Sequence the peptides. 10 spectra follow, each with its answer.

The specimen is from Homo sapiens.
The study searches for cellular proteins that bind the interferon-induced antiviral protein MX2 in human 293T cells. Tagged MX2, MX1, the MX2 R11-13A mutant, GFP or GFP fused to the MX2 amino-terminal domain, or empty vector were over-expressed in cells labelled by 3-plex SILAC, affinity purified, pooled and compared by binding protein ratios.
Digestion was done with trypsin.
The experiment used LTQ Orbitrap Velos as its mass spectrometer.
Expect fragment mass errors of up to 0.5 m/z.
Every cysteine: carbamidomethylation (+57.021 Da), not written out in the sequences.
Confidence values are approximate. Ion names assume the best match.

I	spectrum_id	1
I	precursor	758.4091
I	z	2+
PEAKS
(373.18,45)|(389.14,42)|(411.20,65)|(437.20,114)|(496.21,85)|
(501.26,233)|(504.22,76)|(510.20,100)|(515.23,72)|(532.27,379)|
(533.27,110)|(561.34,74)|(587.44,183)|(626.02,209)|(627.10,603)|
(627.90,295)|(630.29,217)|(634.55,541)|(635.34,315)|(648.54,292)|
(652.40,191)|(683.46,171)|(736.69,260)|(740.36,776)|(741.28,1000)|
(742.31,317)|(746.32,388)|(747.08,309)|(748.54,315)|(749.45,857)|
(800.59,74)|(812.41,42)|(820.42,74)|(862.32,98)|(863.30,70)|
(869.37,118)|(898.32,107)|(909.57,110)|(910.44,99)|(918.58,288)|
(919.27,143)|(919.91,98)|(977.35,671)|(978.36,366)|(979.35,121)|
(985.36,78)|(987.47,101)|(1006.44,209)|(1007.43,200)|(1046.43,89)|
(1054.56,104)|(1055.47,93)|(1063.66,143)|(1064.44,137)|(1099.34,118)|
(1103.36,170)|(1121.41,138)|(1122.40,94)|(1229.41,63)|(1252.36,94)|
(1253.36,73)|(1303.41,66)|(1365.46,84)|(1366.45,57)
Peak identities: y3 +FLK(+4.03) at 411.20, y7 at 869.37, y8 +H at 1006.44, y9 +D at 1121.41, y9^2 at 561.34, b4 at 510.20, b11^2 at 683.46, b5-NH3 at 630.29, b10^2 or y10^2 at 627.10, prec-H2O^2 at 749.45, y9 13C at 1122.40
Leading candidate: FDK(+4.03)DHDVMLFLK(+4.03) (confidence 98%)

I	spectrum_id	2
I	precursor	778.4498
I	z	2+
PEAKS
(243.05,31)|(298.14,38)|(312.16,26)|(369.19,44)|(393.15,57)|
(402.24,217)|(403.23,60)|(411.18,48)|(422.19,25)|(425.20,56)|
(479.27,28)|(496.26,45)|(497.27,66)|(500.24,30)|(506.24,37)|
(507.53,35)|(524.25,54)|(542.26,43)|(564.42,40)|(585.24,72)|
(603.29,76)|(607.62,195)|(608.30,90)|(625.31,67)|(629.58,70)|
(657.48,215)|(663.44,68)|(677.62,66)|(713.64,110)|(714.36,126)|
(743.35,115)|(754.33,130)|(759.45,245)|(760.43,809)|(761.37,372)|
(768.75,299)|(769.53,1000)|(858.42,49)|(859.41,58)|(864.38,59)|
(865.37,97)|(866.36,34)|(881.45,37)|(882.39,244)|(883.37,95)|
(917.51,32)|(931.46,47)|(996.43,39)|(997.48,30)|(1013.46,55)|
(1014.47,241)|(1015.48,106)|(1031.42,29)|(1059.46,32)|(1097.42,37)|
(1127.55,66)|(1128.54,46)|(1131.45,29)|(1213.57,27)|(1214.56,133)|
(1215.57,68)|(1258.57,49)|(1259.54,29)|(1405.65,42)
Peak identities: y2 +FK(+4.03) at 298.14, y3 +A at 369.19, y4 +Q at 497.27, y5 +Q at 625.31, y6 +E at 754.33, y7 +Q at 882.39, y8 +K(+4.03) at 1014.47, y9 +L at 1127.55, y9^2 at 564.42, y10 +S at 1214.56, y10^2 at 607.62, y11^2 +V at 657.48, y12^2 +L at 714.36, b2 +EL at 243.05, b5 +VSL at 542.26, b8 +K(+4.03)QE at 931.46, b9 +Q at 1059.46, b11 +QA at 1258.57, b12 +F at 1405.65, y4-H2O at 479.27, y7-H2O at 864.38, y7-NH3 at 865.37, y8-H2O at 996.43, b4-H2O at 411.18, b5-H2O at 524.25, prec-H2O^2 at 769.53, y7-NH3 13C at 866.36, y7 13C at 883.37, y8 13C at 1015.48, y9 13C at 1128.54, y10 13C at 1215.57, b11 13C at 1259.54
Leading candidate: ELVSLK(+4.03)QEQQAFK(+4.03) (confidence 99%)

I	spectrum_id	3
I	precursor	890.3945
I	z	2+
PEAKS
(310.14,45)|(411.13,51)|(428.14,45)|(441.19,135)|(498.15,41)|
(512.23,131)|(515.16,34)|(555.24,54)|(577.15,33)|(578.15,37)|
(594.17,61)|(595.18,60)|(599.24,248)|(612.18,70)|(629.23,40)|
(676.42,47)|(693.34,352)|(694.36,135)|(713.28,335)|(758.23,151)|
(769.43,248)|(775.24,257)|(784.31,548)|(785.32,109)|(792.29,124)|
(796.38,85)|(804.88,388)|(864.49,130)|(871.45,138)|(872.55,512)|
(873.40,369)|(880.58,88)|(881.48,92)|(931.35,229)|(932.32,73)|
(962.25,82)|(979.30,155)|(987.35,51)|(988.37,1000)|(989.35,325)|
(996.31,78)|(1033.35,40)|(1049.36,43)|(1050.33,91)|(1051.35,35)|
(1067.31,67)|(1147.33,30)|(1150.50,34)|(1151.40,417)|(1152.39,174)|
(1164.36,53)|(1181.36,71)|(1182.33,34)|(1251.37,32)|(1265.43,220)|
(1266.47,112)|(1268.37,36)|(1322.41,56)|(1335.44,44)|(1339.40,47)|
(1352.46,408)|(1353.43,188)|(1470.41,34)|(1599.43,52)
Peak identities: y2 +ER(+6.02) at 310.14, y3 +M at 441.19, y4 +A at 512.23, y5 +S at 599.24, y6 +N at 713.28, y7 +A at 784.31, y8 +F at 931.35, y9 +G at 988.37, y10 +Y at 1151.40, y11 +N at 1265.43, y12 +S at 1352.46, y14^2 +GQ at 769.43, y15^2 +A at 804.88, b5 at 428.14, b6 +S at 515.16, b7 +N at 629.23, b8 +Y at 792.29, b10 +GF at 996.31, b11 +A at 1067.31, b12 +N at 1181.36, b13 +S at 1268.37, b14 +A at 1339.40, b15 +M at 1470.41, y12-NH3 at 1335.44, b5-NH3 at 411.13, b6-NH3 at 498.15, b7-NH3 at 612.18, b8-NH3 at 775.24, b10-NH3 at 979.30, b11-H2O at 1049.36, b11-NH3 at 1050.33, b12-NH3 at 1164.36, b13-NH3 at 1251.37, b14-NH3 at 1322.41, prec-H2O^2 at 881.48, y7 13C at 785.32, y8 13C at 932.32, y9 13C at 989.35, b11-NH3 13C at 1051.35, y10 13C at 1152.39, b12 13C at 1182.33, y11 13C at 1266.47, y12 13C at 1353.43
Leading candidate: GNAGQSNYGFANSAMER(+6.02) (confidence 99%)

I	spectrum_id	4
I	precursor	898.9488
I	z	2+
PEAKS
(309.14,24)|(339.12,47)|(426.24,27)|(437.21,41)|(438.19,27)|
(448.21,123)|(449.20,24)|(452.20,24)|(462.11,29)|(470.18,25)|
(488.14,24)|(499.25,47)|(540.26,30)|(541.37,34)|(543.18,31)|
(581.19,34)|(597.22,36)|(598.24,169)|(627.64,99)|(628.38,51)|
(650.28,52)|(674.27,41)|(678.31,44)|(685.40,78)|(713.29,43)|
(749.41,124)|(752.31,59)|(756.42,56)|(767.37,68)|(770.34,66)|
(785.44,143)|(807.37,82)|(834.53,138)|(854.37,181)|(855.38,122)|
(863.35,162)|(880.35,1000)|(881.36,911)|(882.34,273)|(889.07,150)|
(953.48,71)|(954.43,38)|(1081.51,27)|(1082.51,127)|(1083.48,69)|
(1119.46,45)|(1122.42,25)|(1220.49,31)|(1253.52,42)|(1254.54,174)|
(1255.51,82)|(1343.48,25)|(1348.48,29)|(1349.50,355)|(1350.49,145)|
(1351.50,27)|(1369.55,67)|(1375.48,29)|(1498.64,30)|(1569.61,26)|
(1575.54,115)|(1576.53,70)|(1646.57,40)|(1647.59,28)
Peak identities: y4 at 448.21, y6 +TE at 678.31, y8 +LR(+6.02) at 953.48, y9 +E at 1082.51, y11 +GD at 1254.54, y11^2 at 627.64, y12 +D at 1369.55, y12^2 at 685.40, y13 +E at 1498.64, y14 +A at 1569.61, y14^2 at 785.44, b6 at 543.18, b11 at 1119.46, b12 +T at 1220.49, b13 +E at 1349.50, b15 +PE at 1575.54, b16 +A at 1646.57, y4 13C at 449.20, y8 13C at 954.43, y9 13C at 1083.48, y11 13C at 1255.51, b13 13C at 1350.49, b15 13C at 1576.53, b16 13C at 1647.59
Leading candidate: GAVAEDGDELR(+6.02)TEPEAK(+4.03) (confidence 99%)

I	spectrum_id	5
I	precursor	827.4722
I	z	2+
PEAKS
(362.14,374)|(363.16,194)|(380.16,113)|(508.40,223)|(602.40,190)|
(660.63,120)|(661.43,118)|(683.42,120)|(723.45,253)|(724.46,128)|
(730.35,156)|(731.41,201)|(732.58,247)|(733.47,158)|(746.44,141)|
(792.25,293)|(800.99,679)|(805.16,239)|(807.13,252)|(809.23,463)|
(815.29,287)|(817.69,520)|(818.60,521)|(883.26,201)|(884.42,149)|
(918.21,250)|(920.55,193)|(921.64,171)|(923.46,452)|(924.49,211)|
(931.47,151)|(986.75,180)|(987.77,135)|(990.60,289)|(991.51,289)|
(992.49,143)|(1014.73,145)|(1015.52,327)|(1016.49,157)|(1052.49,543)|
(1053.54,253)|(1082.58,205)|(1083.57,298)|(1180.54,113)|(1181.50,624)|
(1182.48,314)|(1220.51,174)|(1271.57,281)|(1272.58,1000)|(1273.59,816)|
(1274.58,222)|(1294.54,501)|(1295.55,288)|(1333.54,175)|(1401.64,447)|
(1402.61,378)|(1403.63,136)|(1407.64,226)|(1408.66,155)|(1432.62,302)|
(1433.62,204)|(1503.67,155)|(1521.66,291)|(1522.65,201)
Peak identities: y6 at 723.45, y8 +SL at 923.46, y9 +E at 1052.49, y10 +E at 1181.50, y11 +L at 1294.54, y12 +I at 1407.64, y13 +N at 1521.66, b5 at 602.40, b6 +E at 731.41, b8 +SL at 931.47, b10 +CE at 1220.51, b11 +L at 1333.54, b12 +V at 1432.62, b13 +A at 1503.67, prec-H2O^2 at 818.60, y6 13C at 724.46, y8 13C at 924.49, y9 13C at 1053.54, y10 13C at 1182.48, y11 13C at 1295.55, y12 13C at 1408.66, b12 13C at 1433.62, y13 13C at 1522.65
Leading candidate: K(+4.03)NILEESLCELVAK(+4.03) (confidence 99%)

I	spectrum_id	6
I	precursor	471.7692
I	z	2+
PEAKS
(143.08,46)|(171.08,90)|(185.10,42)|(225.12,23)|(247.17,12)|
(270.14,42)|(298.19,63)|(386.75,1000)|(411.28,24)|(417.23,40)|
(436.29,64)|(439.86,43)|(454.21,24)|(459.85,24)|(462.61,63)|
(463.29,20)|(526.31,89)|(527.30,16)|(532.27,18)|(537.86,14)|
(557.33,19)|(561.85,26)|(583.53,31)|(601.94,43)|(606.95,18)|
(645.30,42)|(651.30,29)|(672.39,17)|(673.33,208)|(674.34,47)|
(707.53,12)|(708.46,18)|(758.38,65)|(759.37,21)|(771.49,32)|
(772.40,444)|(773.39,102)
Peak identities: y1 +R(+10.01) at 185.10, y2 +L at 298.19, y3 +L at 411.28, y4 +D at 526.31, y5 +M(+15.99) at 673.33, y6 +V at 772.40, y6^2 at 386.75, y7^2 +V at 436.29, b2 +AV at 171.08, b3 +V at 270.14, b4 +M(+15.99) at 417.23, b5 +D at 532.27, b6 +L at 645.30, b7 +L at 758.38, a2 at 143.08, y4 13C at 527.30, y5 13C at 674.34, b7 13C at 759.37, y6 13C at 773.39
Leading candidate: AVVM(+15.99)DLLR(+10.01) (confidence 99%)

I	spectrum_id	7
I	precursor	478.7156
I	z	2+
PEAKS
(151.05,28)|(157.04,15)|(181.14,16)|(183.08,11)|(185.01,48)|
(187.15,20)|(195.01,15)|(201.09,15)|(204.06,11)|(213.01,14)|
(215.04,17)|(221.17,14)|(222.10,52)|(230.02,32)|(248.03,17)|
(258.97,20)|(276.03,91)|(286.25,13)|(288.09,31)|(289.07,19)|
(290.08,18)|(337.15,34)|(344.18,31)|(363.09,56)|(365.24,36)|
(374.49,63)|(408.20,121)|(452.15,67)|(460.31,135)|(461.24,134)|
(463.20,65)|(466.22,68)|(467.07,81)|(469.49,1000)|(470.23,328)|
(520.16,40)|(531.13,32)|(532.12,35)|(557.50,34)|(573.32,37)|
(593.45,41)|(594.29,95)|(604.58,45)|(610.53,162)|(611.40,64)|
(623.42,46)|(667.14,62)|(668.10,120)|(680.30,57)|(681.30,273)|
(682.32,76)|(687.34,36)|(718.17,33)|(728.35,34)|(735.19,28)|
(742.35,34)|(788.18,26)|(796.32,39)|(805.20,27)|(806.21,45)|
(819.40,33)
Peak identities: y1 +K(+4.03) at 151.05, y2 +A at 222.10, y3 +W at 408.20, y4 +W at 594.29, y5 +S at 681.30, y6 +D at 796.32, b2 +CD at 276.03, b3 +S at 363.09, b5 +WW at 735.19, b6 +A at 806.21, b4-H2O at 531.13, b6-H2O at 788.18, a2 at 248.03, prec-H2O^2 at 469.49, y5 13C at 682.32
Leading candidate: CDSWWAK(+4.03) (confidence 99%)

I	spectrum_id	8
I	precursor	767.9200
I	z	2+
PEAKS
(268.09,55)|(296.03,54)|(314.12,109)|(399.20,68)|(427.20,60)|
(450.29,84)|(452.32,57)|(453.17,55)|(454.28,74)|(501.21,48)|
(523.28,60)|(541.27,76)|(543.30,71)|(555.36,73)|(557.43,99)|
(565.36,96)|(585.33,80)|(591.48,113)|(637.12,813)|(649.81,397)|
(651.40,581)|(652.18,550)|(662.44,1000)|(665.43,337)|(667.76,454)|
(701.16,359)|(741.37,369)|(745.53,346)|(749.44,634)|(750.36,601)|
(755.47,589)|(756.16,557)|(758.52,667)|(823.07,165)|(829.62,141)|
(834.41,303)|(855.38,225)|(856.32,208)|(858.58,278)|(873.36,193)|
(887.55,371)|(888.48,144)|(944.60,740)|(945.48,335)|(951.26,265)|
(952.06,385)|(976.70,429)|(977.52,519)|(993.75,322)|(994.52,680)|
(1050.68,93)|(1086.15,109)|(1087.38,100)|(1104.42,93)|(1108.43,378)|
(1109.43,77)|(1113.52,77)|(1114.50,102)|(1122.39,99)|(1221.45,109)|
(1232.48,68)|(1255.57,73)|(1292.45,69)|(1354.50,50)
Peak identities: y4 at 450.29, y5 +D at 565.36, y6 +P at 662.44, y8 +AT at 834.41, y9 +C at 994.52, y10 +N at 1108.43, y11 +L at 1221.45, y12^2 +L at 667.76, b3 +SIL at 314.12, b4 +L at 427.20, b5 +N at 541.27, b6 +C at 701.16, b8 +AT at 873.36, b12 at 1255.57, b13 +V at 1354.50, b3-H2O at 296.03, b5-H2O at 523.28, b8-H2O at 855.38, a4 at 399.20, prec-H2O^2 at 758.52, y10 13C at 1109.43
Leading candidate: SILLNCATPDAVVR(+6.02) (confidence 99%)

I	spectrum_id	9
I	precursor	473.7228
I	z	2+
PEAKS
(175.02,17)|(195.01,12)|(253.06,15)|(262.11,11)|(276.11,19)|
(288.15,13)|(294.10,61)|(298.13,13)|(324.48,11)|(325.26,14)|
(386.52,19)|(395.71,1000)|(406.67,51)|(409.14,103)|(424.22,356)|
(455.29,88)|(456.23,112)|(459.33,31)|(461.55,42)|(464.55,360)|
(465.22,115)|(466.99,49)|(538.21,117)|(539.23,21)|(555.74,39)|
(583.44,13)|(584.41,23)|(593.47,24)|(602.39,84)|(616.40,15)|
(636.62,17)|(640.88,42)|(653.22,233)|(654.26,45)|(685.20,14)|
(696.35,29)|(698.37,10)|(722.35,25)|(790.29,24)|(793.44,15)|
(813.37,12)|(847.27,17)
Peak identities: y2 +LR(+6.02) at 294.10, b6 at 653.22, y3 or b4 at 409.14, y4 or b5 at 538.21, prec-H2O^2 at 464.55, b6 13C at 654.26
Leading candidate: GGFM(+15.99)EDLR(+6.02) (confidence 95%)

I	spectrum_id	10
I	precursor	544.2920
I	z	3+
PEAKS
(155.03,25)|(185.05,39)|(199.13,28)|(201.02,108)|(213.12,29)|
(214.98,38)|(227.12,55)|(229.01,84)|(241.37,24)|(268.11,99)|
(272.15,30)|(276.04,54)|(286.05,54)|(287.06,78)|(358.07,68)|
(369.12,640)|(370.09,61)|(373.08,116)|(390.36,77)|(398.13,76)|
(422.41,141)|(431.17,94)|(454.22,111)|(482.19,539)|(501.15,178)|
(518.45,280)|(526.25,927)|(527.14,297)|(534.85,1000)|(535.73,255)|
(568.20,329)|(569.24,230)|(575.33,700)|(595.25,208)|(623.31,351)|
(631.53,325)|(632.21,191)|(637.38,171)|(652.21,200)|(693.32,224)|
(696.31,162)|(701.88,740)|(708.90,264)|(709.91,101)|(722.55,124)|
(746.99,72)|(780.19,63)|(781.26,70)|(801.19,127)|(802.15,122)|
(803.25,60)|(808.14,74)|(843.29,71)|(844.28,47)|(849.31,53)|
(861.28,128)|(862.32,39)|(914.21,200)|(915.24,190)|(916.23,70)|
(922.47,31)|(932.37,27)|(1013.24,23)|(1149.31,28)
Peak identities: y1 +R(+10.01) at 185.05, y2 +S at 272.15, y3 +P at 369.12, y4 +L at 482.19, y5 +L at 595.25, y10^2 at 637.38, y11^2 +E at 701.88, b2 +DL at 229.01, b3 +E at 358.07, b6 +K(+8.01)WQ at 808.14, b7 +N at 922.47, b9 +NL at 1149.31, b9^2 at 575.33, b10^2 +L at 631.53, a2 at 201.02, a5 at 652.21, b10-NH3^2 or b10-H2O^2 at 623.31, y11-NH3^2 or y11-H2O^2 at 693.32, y3 13C at 370.09
Leading candidate: DLEK(+8.01)WQNNLLPSR(+10.01) (confidence 99%)